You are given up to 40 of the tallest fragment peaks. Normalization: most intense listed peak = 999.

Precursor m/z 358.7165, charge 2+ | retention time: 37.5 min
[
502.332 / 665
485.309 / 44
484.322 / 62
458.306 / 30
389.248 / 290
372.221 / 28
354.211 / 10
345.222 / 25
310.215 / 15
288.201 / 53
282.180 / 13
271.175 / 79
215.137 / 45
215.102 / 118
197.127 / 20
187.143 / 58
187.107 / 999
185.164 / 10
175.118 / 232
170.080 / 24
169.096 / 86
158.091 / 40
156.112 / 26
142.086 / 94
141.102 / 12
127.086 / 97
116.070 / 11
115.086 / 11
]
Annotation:
175.118,y1
288.201,y2
389.248,y3
502.332,y4
215.102,b2
158.091,y1-NH3
271.175,y2-NH3
372.221,y3-NH3
484.322,y4-H2O
485.309,y4-NH3
187.107,a2
187.143,int IT-CO
197.127,int IT-H2O
215.137,int IT
Possible sequences:
* DVITLR - weak, 45%
* DVLTLR - weak, 45%
The I/L forms fit the peaks equally well.
Precursor neutral mass: 715.418 Da

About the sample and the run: The sample derives from Homo sapiens. Proteolysis: trypsin. The experiment used HCD for fragmentation.